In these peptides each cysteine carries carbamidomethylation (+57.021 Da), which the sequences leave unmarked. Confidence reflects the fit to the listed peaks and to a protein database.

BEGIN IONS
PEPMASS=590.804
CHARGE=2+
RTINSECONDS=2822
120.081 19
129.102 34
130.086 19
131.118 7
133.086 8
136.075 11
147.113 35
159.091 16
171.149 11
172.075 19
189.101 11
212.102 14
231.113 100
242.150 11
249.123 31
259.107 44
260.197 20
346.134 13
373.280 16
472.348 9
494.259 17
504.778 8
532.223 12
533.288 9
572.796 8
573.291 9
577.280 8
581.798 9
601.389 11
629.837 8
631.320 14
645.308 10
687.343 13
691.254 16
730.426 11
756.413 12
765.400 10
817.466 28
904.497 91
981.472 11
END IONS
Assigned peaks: 147.113 = y1+, 260.197 = y2+, 373.280 = y3+, 472.348 = y4+, 601.389 = y5+, 730.426 = y6+, 817.466 = y7+, 904.497 = y8+, 129.102 = y1-H2O+, 130.086 = y1-NH3+, 259.107 = b2-H2O+, 346.134 = b3-H2O+, 691.254 = b6-H2O+, 249.123 = a2+, 581.798 = p-H2O++, 120.081 = imm. F
ID: (ac)-SFSSEEVILK
Certainty: 0.90
Chemical formula: C53H85N11O19
Intensity explained: 53%
Residues the ladder does not order: S1-F2

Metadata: Species of origin: Homo sapiens. The proteins were cleaved with trypsin. Method used for fragmentation: HCD.